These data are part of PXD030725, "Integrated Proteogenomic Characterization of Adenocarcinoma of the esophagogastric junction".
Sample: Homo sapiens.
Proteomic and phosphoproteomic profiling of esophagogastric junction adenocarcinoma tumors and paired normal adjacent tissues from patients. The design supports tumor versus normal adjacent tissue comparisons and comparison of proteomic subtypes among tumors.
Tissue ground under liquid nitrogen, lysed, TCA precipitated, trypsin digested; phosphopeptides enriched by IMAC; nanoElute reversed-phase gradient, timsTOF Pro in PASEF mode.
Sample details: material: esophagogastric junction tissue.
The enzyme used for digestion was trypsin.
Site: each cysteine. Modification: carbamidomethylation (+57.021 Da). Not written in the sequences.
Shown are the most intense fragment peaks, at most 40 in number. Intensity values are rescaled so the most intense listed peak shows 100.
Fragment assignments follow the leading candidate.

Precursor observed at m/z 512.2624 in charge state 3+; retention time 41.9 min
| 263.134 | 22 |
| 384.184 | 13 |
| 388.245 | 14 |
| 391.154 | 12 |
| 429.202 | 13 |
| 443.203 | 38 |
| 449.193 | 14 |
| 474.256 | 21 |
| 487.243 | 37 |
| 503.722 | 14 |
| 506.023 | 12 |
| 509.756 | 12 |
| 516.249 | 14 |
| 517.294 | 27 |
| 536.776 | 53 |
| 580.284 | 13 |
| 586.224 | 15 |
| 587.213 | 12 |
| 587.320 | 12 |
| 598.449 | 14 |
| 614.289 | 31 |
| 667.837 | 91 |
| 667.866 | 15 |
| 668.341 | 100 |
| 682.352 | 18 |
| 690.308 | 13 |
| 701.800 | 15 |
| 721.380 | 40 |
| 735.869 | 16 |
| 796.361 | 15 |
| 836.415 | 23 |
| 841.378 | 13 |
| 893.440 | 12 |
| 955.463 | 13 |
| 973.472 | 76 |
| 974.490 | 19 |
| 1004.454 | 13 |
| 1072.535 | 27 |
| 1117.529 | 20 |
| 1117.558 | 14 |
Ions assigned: [(487.24, "y9^2"), (509.76, "b9^2"), (517.29, "y5"), (536.78, "y10^2"), (667.84, "y12^2"), (668.34, "y12^2 M+1"), (721.38, "y7"), (836.42, "y8"), (955.46, "y9-18"), (973.47, "y9"), (1072.54, "y10")]
Interpretation: TVYVVHDGFEGLAK
How sure: 90%
Mods: none
Molecular formula: C71H107N17O21
Calculated mass: 1533.7827 Da
Precursor error: -11.3 ppm
Share of listed intensity explained: 52%
Cleavages seen: 6 of 13
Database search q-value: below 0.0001
Protein match: ATP-dependent 6-phosphofructokinase, liver type (PFKL, P17858)
Protein positions: 431-444
Organism: Homo sapiens
Observed mass: 1533.765 Da
Peptide ends: one end was not made by the enzyme
Stretches of unproven order: T1-V2, Y3-V4, G8-F9, E10-K14